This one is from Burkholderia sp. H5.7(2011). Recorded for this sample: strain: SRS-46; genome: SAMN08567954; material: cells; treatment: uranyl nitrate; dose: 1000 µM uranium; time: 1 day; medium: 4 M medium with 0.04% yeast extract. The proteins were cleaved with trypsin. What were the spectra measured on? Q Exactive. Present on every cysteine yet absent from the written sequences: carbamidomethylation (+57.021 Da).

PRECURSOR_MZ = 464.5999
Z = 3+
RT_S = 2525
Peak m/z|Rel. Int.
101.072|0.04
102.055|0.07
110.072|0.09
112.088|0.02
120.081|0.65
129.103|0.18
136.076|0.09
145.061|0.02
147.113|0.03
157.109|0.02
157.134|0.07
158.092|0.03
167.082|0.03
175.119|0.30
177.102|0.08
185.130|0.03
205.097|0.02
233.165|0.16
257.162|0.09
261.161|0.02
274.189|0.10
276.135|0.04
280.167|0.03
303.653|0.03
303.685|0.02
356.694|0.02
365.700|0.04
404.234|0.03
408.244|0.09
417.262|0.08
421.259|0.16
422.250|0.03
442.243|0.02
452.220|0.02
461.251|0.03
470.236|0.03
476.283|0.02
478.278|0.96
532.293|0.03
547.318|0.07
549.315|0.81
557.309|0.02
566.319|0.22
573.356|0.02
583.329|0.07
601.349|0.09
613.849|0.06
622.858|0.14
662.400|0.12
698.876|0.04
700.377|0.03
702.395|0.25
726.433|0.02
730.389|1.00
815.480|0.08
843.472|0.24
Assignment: FIRPSELAGFVR
Confidence: secure
Mods: none | Mass error: +4.1 ppm | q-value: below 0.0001 | Residues the ladder does not order: P4-S5
Matched peaks:
ion	m/z
y1	175.119
y2	274.189
y3	421.259
y4	478.278
y5	549.315
y6	662.400
y10 2+	566.319
y11 2+	622.858
b2	261.161
b3	417.262
b5	601.349
b6	730.389
b6 2+	365.700
b7	843.472
y1-H2O	157.109
y1-NH3	158.092
y2-NH3	257.162
y3-NH3	404.234
y4-NH3	461.251
y5-NH3	532.293
y10-H2O 2+	557.309
y11-H2O 2+	613.849
b6-H2O 2+	356.694
a2	233.165
a5	573.356
a6	702.395
a7	815.480
int. LA-CO	157.134
int. GF-CO	177.102
int. LA	185.130
int. GF	205.097
int. AGF	276.135
int. RPSE	470.236
immonium E	102.055
immonium R-NH3	112.088
immonium F	120.081